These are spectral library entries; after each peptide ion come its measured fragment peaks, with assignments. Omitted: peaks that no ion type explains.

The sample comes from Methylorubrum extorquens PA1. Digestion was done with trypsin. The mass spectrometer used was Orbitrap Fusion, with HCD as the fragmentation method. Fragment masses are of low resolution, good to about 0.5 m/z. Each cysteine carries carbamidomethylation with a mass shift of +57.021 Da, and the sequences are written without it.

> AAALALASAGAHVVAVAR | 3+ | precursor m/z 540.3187
115.21 15 a2
143.13 85 b2
157.11 22 y1-18
173.11 14 y3^2+
175.19 16 y1
214.16 57 b3
327.12 23 b4
376.29 13 y7^2+
416.24 12 y4
515.22 31 y5
519.40 61 y11^2+
554.90 79 y12^2+
611.52 82 y13^2+
614.55 30 y6
638.00 32 b15^2+ or y14-18^2+
647.08 100 y14^2+
703.57 29 y15^2+
738.96 12 y16^2+
751.64 23 y7
879.60 39 y9
880.56 10 y9 13C
950.54 17 y10
951.61 12 y10 13C
1037.66 11 y11
1108.71 13 y12
Probability: 99%

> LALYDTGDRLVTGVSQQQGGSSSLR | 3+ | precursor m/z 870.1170
157.10 37 a2 or y1-18
185.19 100 b2
298.22 95 b3
460.50 14 y9^2+
462.31 13 y4
503.21 13 b9^2+
606.48 20 y6
663.39 88 y7
688.38 19 b13^2+
791.50 52 y8
792.48 26 y8 13C
880.60 19 y17^2+
919.51 36 y9
920.62 20 y9 13C
966.88 25 y19^2+
1017.25 35 y20^2+
1047.61 16 y10
1074.83 34 y21^2+
1134.64 29 y11
1135.68 15 y11 13C
1156.50 72 y22^2+
1217.70 29 b11 or b24^2+
1290.69 12 y13
Probability: 99%

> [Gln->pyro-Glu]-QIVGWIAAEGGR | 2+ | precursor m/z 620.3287
157.12 4 y1-18
159.08 52 W immonium
175.15 8 y1
289.10 18 y3
324.22 16 b3
381.18 32 b4
418.16 11 y4
430.19 5 y8^2+
489.23 25 y5
490.21 4 y5 13C
539.35 18 a5
560.26 100 y6
561.26 15 y6 13C
567.28 32 b5
568.43 7 b5 13C
612.08 15 precursor-17^2+
673.44 98 y7
674.40 24 y7 13C
680.36 9 b6
859.52 6 y8
860.66 4 y8 13C
916.59 21 y9
917.66 5 y9 13C
Probability: 99%

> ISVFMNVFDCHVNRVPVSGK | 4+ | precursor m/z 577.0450
120.06 41 F immonium
173.05 14 a2
201.05 37 b2
282.07 13 b3-18
291.23 28 y3
428.79 10 y8^2+
487.25 25 y5
560.28 37 b5-18
561.38 13 b5-18 13C
627.26 51 y11^2+
684.59 32 y12^2+
758.01 100 y13^2+
807.62 33 y14^2+
864.75 63 y15^2+
930.13 44 y16^2+
1003.90 32 y17^2+
Probability: 99%